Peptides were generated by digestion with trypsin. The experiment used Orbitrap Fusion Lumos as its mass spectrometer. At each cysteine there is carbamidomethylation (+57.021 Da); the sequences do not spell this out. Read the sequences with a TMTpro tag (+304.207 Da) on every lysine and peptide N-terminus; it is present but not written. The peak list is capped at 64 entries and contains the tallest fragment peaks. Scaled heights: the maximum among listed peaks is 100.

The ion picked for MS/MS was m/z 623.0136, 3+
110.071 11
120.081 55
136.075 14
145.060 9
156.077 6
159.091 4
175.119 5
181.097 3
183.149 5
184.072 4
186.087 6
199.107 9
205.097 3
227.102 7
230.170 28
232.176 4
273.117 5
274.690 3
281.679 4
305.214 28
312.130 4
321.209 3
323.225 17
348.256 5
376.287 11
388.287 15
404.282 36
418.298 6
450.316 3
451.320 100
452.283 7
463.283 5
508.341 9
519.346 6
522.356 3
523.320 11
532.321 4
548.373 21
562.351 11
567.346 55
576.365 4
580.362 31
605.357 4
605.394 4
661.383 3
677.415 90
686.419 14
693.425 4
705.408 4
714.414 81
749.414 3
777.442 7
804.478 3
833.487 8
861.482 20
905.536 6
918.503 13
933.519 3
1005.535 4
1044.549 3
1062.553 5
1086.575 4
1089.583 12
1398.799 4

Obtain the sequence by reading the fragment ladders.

Neutral mass 1866.019 Da (precursor m/z 623.0136, 3+).

Reading from the C-terminal end, the y series starts at water plus a proton (19.018):
y1 451.320: +432.302 = K(+304.21)
y2 580.362: +129.042 = E
y3 677.415: +97.053 = P
Subtract the last y ion from the whole peptide (MH+): 1189.61 = unidentified residues

Starting from a proton (1.007), the b series reads from the N-terminus:
b1 404.282: +403.275 = V with the terminal +304.21
b2 567.346: +163.064 = Y
b3 714.414: +147.068 = F
b4 861.482: +147.068 = F
b5 918.503: +57.021 = G
b6 1005.535: +87.032 = S
b7 1062.553: +57.018 = G

From b 1062.553, y 677.415 and the neutral mass: 128.07 = Q

The matched peptide reads VYFFGSGQPEK and has a calculated mass of 1866.017 Da.

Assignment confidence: 0.99
Assignments: 451.320 [y1], 580.362 [y2], 677.415 [y3], 404.282 [b1], 567.346 [b2], 714.414 [b3], 861.482 [b4], 918.503 [b5], 1005.535 [b6], 1062.553 [b7], 562.351 [y2-H2O], 281.679 [y2-H2O^2], 1044.549 [b7-H2O], 376.287 [a1], 686.419 [a3], 833.487 [a4], 145.060 [internal-GS], 186.087 [internal-GQ], 199.107 [internal-PE-CO], 205.097 [internal-FG], 227.102 [internal-PE], 273.117 [internal-SGQ], 120.081 [Imm-F], 136.075 [Imm-Y], 305.214 [tag ion]